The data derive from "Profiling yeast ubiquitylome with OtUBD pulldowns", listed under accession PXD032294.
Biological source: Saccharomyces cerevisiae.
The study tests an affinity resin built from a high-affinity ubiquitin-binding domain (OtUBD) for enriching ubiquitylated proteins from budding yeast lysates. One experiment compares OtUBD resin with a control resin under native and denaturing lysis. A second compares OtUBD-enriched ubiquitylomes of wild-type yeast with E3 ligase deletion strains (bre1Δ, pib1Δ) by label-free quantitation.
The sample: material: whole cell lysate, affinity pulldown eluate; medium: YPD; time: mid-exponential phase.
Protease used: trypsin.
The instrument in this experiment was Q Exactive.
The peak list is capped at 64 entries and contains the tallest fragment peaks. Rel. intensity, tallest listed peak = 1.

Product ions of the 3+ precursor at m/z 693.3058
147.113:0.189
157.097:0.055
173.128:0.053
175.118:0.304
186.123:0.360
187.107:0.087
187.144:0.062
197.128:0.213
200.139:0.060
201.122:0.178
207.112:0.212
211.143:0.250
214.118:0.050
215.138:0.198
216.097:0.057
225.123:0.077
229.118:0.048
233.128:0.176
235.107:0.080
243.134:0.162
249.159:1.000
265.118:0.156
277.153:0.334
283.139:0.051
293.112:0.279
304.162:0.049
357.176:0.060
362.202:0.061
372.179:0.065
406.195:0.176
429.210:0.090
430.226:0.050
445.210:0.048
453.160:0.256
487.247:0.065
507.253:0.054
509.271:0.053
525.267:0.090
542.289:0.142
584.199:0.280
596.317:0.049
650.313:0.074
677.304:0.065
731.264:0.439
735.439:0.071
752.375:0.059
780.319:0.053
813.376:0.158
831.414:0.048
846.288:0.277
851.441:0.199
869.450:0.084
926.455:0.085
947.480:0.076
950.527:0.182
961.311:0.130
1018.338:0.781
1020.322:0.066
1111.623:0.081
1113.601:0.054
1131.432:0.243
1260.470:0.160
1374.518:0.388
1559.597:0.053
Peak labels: 175.118 [y(1)]; 186.123 [int. GK]; 215.138 [int. EI-28]; 225.123 [int. EI-18]; 243.134 [int. EI]; 249.159 [a(2)]; 265.118 [int. YE-28]; 277.153 [b(2)]; 293.112 [int. YE]; 304.162 [y(2)]; 357.176 [int. NEL]; 406.195 [b(3)]; 429.210 [int. GKNE]; 453.160 [y(3)]; 584.199 [y(4)]; 731.264 [y(5)]; 780.319 [y(13)^2]; 813.376 [b(14)^2]; 846.288 [y(6)]; 947.480 [b(8)]; 961.311 [y(7)]; 1018.338 [y(8)]; 1131.432 [y(9)]; 1260.470 [y(10)]; 1374.518 [y(11)]
Call: IYEIGKNELGDDFMC[Methylthio]ER
Est. probability: 99%
Mods: methylthio (MMTS) blocking on C15
Molecular formula: C88H136N22O30S3
Monoisotopic mass: 2076.8955 Da
Mass error: +0.0 ppm
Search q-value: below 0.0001
Protein: Mitofusin FZO1 (FZO1, P38297)
Location: 598-614
Species: Saccharomyces cerevisiae